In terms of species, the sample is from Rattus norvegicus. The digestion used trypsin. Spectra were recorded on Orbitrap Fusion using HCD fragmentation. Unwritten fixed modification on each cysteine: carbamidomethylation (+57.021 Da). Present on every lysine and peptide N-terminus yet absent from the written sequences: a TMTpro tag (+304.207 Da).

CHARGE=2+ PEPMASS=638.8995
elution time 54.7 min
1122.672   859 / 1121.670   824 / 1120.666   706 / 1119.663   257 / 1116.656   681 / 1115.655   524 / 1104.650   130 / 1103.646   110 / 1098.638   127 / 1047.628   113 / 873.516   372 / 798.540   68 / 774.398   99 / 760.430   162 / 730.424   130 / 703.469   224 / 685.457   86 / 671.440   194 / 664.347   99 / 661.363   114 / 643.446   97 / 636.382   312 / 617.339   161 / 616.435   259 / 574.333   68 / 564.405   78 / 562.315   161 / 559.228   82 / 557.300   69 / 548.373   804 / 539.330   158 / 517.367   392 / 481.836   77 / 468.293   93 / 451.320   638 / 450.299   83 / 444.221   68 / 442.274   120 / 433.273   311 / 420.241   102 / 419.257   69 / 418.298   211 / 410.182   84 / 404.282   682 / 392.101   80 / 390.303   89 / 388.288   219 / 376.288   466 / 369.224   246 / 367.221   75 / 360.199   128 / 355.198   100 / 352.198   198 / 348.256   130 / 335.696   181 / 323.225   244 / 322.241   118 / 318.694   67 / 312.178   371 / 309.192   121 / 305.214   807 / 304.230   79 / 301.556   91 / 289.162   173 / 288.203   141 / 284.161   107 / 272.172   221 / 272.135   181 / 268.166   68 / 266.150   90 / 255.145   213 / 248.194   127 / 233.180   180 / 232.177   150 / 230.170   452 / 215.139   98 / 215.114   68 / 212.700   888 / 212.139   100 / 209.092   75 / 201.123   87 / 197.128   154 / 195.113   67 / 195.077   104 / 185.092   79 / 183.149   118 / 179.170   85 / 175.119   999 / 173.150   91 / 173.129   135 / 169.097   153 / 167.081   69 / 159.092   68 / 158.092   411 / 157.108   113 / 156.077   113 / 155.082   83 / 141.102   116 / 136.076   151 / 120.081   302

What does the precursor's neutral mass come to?
Subtract 1.00728 from the m/z and multiply the result by 2: 1275.784 Da.

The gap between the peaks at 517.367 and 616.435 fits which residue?
The gap amounts to 99.068; the matching residue is valine (V) at residue mass 99.068.

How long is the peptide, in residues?
10 residues.

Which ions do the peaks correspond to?
- y1, 175.119
- tag ion, 305.214
- b1, 404.282
- a1, 376.288
- y1-NH3, 158.092
- b2, 517.367
- y9, 873.516
- b3, 616.435
- b4, 703.469
- y3-NH3, 272.135
- y3, 289.162
- y8, 760.430
- y4, 360.199
- y7, 661.363
- y1-H2O, 157.108
- b4-H2O, 685.457
- y6-NH3, 557.300
- b5-H2O, 798.540
- y5-NH3, 444.221
- y6, 574.333
- y2-NH3, 215.114

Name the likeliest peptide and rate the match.
VLVSLTAGGR, firm